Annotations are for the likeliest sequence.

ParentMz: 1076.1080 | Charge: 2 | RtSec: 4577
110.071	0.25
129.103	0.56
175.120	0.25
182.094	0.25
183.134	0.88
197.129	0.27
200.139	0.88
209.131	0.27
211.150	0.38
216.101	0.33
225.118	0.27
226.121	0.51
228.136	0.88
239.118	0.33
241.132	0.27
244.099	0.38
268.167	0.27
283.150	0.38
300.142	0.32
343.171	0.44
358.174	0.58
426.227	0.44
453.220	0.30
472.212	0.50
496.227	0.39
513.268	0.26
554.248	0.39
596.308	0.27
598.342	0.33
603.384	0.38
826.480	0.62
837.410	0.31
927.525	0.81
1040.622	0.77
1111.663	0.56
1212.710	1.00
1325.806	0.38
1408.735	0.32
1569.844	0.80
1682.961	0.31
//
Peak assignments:
  175.120 y1
  598.342 y11-NH3 2+
  826.480 y7
  927.525 y8
  1040.622 y9
  1111.663 y10
  1212.710 y11
  1325.806 y12
  1569.844 y14
  1682.961 y15
Proposed peptide: LINGAIEDLTAITGQKPQLR
Match probability: 90%
Lower-ranked matches: none in contention
Calculated monoisotopic mass: 2150.2059 Da
Bonds covered: 9 of 19
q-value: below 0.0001
Precursor neutral mass: 2150.201 Da
Order not fixed by the main ion series: L1-A5, E7-D8, G14-L19

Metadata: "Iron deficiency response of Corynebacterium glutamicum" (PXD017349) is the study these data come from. Origin (species): Corynebacterium glutamicum ATCC 13032. Recorded for this sample: strain: ATCC 13032; genotype: wild type; material: cells; medium: glucose minimal medium; time: late exponential phase; treatment: regular iron; dose: 36 µM iron. Proteolysis: trypsin. Spectra were acquired on TripleTOF 6600.